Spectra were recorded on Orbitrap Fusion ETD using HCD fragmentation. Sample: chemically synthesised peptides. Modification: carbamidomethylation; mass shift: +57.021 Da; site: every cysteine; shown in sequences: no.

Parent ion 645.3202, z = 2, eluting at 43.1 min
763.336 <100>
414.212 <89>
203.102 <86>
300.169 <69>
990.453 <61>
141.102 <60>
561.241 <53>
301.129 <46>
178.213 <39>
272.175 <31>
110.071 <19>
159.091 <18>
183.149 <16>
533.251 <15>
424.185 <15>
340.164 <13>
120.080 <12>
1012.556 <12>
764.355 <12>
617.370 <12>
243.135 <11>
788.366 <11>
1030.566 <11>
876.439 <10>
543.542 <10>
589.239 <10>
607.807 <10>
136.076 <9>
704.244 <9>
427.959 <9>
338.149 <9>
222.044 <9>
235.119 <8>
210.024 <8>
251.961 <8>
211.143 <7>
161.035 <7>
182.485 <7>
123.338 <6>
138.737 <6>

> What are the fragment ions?
203.102 = y2; 340.164 = y3; 763.336 = y6; 876.439 = y7; 990.453 = y8; 300.169 = b2; 414.212 = b3; 272.175 = a2; 183.149 = LP-CO internal; 211.143 = LP internal; 235.119 = HP internal; 301.129 = WN internal; 424.185 = PYY internal; 561.241 = PYYH internal; 110.071 = immonium H; 136.076 = immonium Y; 159.091 = immonium W

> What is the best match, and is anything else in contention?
{"IWNLPYYHPS": "99%"}

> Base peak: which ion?
Ion y6 is the peak at m/z 763.336: the last 6 residues (PYYHPS), charge 1+.

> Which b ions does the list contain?
b2 and b3.